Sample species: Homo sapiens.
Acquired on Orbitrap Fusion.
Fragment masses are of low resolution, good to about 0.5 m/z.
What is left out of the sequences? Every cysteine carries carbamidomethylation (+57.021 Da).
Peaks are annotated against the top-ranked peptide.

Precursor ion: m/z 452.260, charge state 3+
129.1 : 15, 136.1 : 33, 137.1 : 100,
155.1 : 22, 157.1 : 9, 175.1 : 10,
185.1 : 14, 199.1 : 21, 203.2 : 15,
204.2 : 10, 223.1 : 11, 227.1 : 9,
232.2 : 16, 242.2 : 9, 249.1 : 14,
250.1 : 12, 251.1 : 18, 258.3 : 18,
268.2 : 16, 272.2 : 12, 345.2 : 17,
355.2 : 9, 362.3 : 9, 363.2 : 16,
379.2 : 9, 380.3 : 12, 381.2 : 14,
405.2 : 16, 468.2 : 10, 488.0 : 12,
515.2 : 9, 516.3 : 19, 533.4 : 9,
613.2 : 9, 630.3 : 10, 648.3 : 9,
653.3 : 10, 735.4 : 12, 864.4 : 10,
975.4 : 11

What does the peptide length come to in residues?
Its length is 11 residues.

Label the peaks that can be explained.
  137.1 y1-18
  155.1 y1
  516.3 y4-17
  251.1 y2-17
  345.2 b3-18 or b6-18^2+
  363.2 b3
  405.2 y3
  268.2 y2
  232.2 b2-18
  203.2 y3^2+
  735.4 y6
  975.4 y8-17
  864.4 y7
  630.3 y5-18
  648.3 y5
  533.4 y4

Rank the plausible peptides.
K[+8.0142]LIQESDQHLK[+8.0142]
Conf.: near certain

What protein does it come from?
Transcription elongation regulator 1 (TCERG1, O14776), residues 1035 to 1045.